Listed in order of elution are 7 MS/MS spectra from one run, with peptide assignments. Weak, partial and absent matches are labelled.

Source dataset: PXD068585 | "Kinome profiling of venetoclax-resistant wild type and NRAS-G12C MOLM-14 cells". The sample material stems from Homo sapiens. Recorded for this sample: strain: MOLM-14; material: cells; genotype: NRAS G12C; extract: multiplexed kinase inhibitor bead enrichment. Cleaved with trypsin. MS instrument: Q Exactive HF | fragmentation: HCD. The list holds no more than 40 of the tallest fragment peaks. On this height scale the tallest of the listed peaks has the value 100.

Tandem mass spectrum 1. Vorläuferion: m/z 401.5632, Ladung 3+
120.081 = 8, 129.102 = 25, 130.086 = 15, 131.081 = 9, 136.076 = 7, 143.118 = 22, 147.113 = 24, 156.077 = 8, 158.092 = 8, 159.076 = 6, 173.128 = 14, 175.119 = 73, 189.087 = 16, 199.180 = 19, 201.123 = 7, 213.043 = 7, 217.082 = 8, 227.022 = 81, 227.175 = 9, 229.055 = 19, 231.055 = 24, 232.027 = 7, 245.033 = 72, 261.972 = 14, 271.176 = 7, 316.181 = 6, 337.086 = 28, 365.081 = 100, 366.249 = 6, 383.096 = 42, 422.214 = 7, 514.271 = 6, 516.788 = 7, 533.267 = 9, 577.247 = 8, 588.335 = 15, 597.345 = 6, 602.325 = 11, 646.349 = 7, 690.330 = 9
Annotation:
y1+ 175.119
y5+ 597.345
y9++ 516.788
y1-NH3+ 158.092
b6-H2O+ 588.335
a2+ 143.118
Candidate: AVLGQHSHVVR, low, 50%

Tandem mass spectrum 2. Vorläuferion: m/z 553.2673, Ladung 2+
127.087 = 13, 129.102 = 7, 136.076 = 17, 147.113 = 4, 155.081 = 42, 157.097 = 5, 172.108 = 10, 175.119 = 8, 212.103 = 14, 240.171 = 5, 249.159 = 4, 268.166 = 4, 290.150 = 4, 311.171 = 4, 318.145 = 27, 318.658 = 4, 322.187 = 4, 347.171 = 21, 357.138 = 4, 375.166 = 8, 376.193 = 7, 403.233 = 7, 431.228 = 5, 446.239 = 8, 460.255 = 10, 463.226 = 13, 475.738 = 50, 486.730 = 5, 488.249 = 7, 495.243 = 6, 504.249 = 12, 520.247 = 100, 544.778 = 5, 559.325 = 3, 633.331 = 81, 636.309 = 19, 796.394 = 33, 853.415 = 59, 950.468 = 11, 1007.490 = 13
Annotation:
y7+ 636.309
y7++ 318.658
b4+ 357.138
b11+ 950.468
Candidate: DSPGIPPSAGAH, very low, 30%

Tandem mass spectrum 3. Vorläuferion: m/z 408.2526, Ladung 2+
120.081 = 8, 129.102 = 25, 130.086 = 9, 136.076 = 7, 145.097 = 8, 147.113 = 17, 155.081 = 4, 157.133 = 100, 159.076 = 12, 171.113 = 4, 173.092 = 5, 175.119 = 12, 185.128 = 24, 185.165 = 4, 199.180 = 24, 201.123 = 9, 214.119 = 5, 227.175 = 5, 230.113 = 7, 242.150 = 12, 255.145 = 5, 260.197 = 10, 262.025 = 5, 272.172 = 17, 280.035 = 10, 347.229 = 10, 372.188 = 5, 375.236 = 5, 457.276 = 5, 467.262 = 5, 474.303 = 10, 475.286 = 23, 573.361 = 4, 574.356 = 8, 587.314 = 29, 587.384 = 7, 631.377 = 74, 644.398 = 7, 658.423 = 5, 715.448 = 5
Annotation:
y1+ 147.113
y2+ 260.197
y3+ 347.229
y5+ 475.286
y6+ 574.356
y7+ 631.377
b2+ 185.128
b3+ 242.150
y1-H2O+ 129.102
y1-NH3+ 130.086
y4-NH3++ 201.123
y5-H2O+ 457.276
a2+ 157.133
int AS 159.076
int LG 171.113
int GVG 214.119
Candidate: ALGVGASIK, very high, 99%
Elemental formula: C36H66N10O11
Source protein: Peroxisomal multifunctional enzyme type 2 (HSD17B4, P51659)

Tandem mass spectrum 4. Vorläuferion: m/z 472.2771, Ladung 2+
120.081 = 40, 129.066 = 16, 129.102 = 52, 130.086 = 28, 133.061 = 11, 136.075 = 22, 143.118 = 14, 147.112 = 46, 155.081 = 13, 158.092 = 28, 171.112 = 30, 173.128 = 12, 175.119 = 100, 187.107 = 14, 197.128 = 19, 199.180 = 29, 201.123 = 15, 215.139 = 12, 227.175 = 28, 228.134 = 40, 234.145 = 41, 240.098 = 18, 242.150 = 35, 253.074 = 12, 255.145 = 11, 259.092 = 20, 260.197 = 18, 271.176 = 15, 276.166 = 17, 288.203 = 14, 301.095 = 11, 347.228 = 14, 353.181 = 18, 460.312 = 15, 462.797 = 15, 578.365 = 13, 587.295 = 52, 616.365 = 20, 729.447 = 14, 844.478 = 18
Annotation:
y1+ 147.112
y2+ 260.197
y5+ 616.365
y6+ 729.447
y7+ 844.478
y1-H2O+ 129.102
y1-NH3+ 130.086
a2+ 187.107
Candidate: VDIVQELK, very high, 99%
Elemental formula: C42H74N10O14
Source protein: Pyridoxal kinase (PDXK, O00764)

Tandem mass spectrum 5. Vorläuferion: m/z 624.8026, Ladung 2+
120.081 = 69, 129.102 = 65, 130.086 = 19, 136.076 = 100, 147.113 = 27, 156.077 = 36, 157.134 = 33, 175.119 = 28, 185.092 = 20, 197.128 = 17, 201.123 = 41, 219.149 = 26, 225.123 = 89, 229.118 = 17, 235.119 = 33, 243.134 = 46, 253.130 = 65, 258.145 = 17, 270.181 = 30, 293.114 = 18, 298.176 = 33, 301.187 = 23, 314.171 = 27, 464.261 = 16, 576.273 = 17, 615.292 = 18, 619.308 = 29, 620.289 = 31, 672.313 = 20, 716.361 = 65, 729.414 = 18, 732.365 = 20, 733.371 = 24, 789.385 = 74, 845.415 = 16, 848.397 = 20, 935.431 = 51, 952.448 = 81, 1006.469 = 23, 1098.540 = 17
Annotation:
y1+ 147.113
y5+ 620.289
y6+ 733.371
y7+ 848.397
y8+ 935.431
y9+ 1006.469
b2+ 243.134
b3+ 314.171
y1-H2O+ 129.102
y1-NH3+ 130.086
y2-NH3+ 258.145
b2-H2O+ 225.123
Candidate: [+42.0106]-SLASDITDEQK, high, 85%
Elemental formula: C51H85N13O23
Source protein: Ribosyldihydronicotinamide dehydrogenase [quinone] (NQO2, P16083)

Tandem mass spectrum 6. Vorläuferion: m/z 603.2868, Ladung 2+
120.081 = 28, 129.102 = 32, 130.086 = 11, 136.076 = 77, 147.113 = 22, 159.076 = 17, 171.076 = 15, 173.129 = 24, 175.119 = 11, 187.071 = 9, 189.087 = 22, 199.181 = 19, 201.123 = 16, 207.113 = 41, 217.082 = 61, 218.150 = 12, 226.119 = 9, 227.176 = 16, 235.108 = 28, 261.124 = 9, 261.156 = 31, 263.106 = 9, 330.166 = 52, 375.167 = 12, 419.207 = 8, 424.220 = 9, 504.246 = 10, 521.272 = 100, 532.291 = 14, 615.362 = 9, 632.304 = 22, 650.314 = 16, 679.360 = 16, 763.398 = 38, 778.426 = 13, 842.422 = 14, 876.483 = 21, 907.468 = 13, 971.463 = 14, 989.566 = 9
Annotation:
y2+ 263.106
y3+ 419.207
y4+ 532.291
y5+ 679.360
y6+ 842.422
y7+ 971.463
b2+ 235.108
y5-CH4SO+ 615.362
y6-CH4SO+ 778.426
y7-CH4SO+ 907.468
a2+ 207.113
int YFL 424.220
immonium F 120.081
immonium Y 136.076
Candidate: YAEYFLRPM[+15.9949], high, 90%
Elemental formula: C57H80N12O15S
Source protein: Importin-5 (IPO5, O00410)

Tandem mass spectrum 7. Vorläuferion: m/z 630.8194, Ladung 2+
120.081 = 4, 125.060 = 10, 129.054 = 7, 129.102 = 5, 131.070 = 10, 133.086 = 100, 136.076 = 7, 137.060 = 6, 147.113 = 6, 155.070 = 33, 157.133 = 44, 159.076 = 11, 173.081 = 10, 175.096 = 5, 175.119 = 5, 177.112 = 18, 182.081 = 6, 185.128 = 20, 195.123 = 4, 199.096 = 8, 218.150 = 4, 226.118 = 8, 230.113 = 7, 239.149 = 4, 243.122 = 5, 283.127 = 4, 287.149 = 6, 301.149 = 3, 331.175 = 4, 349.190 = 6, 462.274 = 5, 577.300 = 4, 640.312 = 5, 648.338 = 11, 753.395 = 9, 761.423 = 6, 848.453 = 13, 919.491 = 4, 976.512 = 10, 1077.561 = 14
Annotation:
y1+ 182.081
y2+ 283.127
b3+ 226.118
b7+ 640.312
b8+ 753.395
immonium Y 136.076
Candidate: APGGPM[+15.9949]LLPQTY, moderate, 75%